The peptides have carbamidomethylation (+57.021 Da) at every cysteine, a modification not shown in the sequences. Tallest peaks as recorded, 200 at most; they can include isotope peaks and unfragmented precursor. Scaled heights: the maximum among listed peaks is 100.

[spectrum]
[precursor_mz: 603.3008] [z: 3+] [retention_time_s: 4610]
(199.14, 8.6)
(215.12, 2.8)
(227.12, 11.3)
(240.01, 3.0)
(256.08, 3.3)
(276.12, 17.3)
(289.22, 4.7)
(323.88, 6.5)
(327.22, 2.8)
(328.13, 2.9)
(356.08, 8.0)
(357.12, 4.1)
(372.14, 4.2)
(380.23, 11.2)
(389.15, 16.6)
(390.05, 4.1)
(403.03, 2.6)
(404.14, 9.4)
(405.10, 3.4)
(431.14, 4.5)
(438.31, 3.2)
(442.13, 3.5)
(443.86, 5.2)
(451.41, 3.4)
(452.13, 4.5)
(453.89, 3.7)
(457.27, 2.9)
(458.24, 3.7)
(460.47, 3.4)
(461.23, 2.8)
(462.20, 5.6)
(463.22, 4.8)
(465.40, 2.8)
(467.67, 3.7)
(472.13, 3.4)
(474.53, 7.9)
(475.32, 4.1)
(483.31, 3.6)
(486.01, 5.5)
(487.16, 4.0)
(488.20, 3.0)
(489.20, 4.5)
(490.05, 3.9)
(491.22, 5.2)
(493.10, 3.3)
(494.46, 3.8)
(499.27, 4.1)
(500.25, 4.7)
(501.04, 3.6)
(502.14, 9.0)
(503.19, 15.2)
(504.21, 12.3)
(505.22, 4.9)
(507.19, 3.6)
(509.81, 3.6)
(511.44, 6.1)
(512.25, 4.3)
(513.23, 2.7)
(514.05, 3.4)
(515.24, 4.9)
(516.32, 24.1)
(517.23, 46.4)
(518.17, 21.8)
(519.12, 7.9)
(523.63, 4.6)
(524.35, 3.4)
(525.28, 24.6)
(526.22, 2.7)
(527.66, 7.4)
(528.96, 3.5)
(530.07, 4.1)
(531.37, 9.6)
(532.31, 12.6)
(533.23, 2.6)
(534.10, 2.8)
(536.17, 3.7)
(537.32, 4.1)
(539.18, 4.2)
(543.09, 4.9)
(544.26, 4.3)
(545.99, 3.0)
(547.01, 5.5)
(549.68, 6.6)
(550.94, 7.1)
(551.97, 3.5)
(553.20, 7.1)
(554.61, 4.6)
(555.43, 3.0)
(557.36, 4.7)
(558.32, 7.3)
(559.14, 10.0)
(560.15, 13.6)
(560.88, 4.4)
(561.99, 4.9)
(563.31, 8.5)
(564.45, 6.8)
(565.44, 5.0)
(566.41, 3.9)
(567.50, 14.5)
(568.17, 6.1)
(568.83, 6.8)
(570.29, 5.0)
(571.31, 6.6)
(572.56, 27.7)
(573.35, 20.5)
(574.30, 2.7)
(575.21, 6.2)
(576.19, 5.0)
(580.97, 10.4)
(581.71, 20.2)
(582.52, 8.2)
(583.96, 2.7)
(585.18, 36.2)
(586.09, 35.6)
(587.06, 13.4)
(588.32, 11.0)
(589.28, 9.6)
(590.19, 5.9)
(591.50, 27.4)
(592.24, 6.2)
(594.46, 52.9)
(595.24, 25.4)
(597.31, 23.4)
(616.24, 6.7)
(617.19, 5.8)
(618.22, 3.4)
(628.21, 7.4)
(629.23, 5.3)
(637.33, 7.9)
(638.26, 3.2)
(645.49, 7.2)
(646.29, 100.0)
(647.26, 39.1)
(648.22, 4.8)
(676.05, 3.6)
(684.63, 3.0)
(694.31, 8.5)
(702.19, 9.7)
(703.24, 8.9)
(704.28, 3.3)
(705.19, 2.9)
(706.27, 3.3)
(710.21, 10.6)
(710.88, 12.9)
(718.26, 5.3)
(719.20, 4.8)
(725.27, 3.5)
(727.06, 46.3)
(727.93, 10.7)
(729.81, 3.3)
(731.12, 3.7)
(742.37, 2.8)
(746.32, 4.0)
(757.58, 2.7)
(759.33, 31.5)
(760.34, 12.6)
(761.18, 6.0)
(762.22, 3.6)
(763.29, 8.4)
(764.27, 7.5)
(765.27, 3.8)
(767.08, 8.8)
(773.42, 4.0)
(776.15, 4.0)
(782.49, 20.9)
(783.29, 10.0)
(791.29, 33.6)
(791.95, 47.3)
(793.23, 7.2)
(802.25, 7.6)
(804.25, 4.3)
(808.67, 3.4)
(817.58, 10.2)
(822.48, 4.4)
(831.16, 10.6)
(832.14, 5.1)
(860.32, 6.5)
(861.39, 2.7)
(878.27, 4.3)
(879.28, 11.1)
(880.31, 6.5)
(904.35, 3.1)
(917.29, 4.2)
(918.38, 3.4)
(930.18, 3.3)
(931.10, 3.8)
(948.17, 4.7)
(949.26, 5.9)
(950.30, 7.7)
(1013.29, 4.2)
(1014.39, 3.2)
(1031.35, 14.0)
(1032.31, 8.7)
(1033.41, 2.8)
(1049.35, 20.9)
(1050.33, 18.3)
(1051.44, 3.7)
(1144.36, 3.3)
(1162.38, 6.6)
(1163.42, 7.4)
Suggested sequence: (+26.02)-EAEYKDWTIEQITR, 0.85
Mods: an acetaldehyde adduct on the N-terminus; Mass error: +1.0 ppm; Matched intensity: 30%; Protein match: Tryptophanase (tnaA, Q8XB34); Measured neutral mass: 1806.881 Da; Stretches of unproven order: E1-A2, Y4-T8
Fragment ions:
  646.29 y5
  517.23 y4
  727.06 y11++
  791.29 y12++
  759.33 y6
  525.28 b8++
  516.32 b8-H2O++
  597.31 precursor-H2O+++
  782.49 y12-H2O++
  1049.35 b8
  581.71 b9++ or y9++
  276.12 y2
  389.15 y3
  1031.35 b8-H2O
  760.34 y6 13C
  227.12 b2
  380.23 y6++
  710.21 b11++
  817.58 b13++
  767.08 b12++
  1032.31 b8-H2O 13C
  199.14 a2
  356.08 b3
  390.05 y3 13C

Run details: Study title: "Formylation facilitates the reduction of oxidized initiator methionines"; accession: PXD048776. The sample material stems from Escherichia coli. The study asks how formylation or acetylation of initiator methionines affects their oxidation and their enzymatic reduction by methionine sulfoxide reductases. These two runs appear to be in vitro assays of a formylated MobB N-terminal substrate reduced by MsrA or by MsrB. Conditions of this sample: method: C18 nanoLC, Orbitrap Fusion Lumos, positive mode, DDA CID. The protein sample was treated with trypsin for digestion. Fragmentation type: CID. Fragment tolerance: 0.5 m/z.